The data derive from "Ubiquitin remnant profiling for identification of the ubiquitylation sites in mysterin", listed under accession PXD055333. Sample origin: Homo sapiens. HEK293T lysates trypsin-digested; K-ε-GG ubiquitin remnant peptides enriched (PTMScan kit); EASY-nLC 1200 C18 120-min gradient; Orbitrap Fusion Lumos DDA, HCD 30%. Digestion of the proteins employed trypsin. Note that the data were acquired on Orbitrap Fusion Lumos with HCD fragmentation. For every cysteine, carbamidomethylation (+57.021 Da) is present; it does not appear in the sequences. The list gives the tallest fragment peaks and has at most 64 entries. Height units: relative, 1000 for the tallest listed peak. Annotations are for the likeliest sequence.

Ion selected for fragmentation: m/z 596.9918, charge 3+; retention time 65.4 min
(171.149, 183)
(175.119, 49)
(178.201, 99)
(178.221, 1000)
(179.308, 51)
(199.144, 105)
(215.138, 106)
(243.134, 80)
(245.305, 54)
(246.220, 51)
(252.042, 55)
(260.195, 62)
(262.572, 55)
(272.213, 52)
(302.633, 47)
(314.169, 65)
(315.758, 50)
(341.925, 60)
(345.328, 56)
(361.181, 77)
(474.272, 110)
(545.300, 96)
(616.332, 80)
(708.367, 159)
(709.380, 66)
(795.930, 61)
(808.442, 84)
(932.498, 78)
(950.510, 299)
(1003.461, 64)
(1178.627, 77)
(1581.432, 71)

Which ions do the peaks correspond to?
175.119 y1, 361.181 y3, 474.272 y4, 545.300 y5, 708.367 y6, 950.510 y7, 1178.627 y9, 795.930 y13++, 199.144 b2, 932.498 y7-H2O, 171.149 a2

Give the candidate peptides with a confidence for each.
- VVINGQEVK(gg)YALGER - near certain